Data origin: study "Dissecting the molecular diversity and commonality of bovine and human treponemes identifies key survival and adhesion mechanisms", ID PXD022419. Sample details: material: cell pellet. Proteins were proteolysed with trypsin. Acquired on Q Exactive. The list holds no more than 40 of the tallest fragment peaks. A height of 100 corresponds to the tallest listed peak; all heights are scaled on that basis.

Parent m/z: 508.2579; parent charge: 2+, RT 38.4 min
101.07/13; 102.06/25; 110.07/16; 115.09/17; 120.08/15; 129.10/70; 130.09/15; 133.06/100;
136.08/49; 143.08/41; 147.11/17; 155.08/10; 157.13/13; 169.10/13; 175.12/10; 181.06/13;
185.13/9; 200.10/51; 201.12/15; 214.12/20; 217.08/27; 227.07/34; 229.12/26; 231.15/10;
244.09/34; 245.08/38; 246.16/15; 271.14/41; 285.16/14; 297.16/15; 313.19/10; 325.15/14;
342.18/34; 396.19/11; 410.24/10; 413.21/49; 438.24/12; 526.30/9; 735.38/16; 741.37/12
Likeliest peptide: AAAQAIIDEN 0.99
Formula: C42H70N12O17 | Calculated mass: 1014.4982 Da | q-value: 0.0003 | Protein match: ABC transporter, solute-binding protein (FUT82_04000, A0A0B7GWG8) | Position in protein: 421-430 | Residues whose order the peaks leave open: I7-E9
Explained peaks: y1 133.06, b2 143.08, b3 214.12, b4 342.18, b5 413.21, b6 526.30, y2-18 244.09, y2-17 245.08, b4-17 325.15, b5-17 396.19, a2 115.09, internal AAQ 271.14, internal QAI 313.19, immonium Q 101.07, immonium E 102.06